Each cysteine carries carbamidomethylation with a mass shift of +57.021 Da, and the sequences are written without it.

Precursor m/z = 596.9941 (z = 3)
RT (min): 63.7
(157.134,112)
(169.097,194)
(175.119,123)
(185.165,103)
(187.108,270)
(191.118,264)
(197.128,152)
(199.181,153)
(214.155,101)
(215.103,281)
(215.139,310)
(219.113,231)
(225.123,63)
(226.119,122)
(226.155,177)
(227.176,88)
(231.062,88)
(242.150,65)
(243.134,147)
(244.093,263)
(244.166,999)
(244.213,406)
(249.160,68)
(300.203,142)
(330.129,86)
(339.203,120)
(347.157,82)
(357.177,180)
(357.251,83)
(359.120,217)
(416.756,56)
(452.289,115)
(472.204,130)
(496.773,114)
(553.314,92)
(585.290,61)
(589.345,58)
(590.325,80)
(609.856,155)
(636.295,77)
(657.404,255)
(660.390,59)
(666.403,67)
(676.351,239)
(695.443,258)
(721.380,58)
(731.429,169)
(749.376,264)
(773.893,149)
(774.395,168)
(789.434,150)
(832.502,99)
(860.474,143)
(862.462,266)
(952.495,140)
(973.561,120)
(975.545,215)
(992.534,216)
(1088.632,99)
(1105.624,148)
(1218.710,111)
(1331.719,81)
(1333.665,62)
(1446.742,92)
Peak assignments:
mz,ion
244.166,y2 +PK
357.251,y3 +I
695.443,y6 +PQI
832.502,y7 +H
416.756,y7^2+
992.534,y8 +C
496.773,y8^2+
1105.624,y9 +I
553.314,y9^2+
1218.710,y10 +L
609.856,y10^2+
666.403,y11^2+ +L
215.103,b2 +VD
330.129,b3 +D
226.155,y2-H2O
187.108,a2
339.203,PQI internal
357.177,DQL internal
359.120,DDQ internal
452.289,PQII internal
472.204,DDQL internal
Rank 1: VDDQLLICHPQIIPK [very strong, 99%]
Precursor mass error: +0.0 ppm
Explained intensity: 39%
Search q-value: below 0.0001
Taxon: Entamoeba histolytica
Apparently also in the isolation window: AFLEATAEVIK, charge 2, m/z 596.34; its peaks: b2 219.113, y6 660.390, y7 731.429, y8 860.474, y9 973.561

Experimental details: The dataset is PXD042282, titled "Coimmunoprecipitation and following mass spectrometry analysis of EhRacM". Species of origin: Entamoeba histolytica HM-1:IMSS. The sample: strain: HM-1:IMSS; material: trophozoites; genotype: empty vector (pEhEx-HA mock); treatment: DSP crosslinking; medium: BIS medium; extract: anti-HA co-immunoprecipitation eluate. The enzyme used for digestion was trypsin. Recorded on Orbitrap Fusion Lumos.